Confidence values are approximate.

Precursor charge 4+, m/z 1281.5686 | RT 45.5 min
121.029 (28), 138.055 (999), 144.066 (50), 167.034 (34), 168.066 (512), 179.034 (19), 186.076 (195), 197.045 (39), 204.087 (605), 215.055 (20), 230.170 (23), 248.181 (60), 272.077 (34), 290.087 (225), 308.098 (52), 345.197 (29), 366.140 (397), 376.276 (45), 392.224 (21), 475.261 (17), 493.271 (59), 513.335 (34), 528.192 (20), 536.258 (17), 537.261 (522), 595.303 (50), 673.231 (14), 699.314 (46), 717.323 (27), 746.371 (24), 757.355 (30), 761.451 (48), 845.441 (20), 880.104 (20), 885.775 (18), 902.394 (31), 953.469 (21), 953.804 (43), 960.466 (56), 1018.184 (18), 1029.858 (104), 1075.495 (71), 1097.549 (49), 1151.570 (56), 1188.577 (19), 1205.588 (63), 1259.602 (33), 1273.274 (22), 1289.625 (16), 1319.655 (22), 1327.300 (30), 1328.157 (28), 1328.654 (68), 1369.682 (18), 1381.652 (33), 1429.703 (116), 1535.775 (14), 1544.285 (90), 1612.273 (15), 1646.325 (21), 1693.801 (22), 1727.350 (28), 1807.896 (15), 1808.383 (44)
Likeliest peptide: [+229.1629]-DQC[+57.0215]IVDDITYNVNDTFHK[+229.1629] with an N-glycan of about 2467 Da, composition not settled, taking the precursor as the M+1 isotope peak (strong)
Observed mass: 5122.245 Da
Ion assignments:
138.055  HexNAc fragment
144.066  HexNAc fragment
168.066  HexNAc-2H2O
186.076  HexNAc-H2O
204.087  HexNAc
230.170  whole tag
345.197  b1
366.140  HexHexNAc
376.276  y1
513.335  y2
528.192  Hex2HexNAc
746.371  b4
761.451  y4
845.441  b5
885.775  Y0+++
953.469  Y1+++
953.804  Y1+++ iso1
960.466  b6
1075.495  b7
1188.577  b8
1289.625  b9
1328.157  Y0++
1328.654  Y0++ iso1
1429.703  Y1++
1612.273  Y3++

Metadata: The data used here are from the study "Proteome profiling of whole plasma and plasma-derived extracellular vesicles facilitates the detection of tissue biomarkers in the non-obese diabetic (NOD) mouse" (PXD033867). Source species: Mus musculus. Plasma from pre-diabetic NOD mice (a type 1 diabetes model) was profiled as whole depleted plasma and as plasma-derived extracellular vesicle fractions. The aim was to test whether parallel analysis increases proteome depth and helps find tissue-enriched proteins. Sample details: strain: NOD; fraction: HiRIEF fraction 01. Peptides were produced with trypsin as the protease. Instrument = Q Exactive HF; fragmentation = HCD.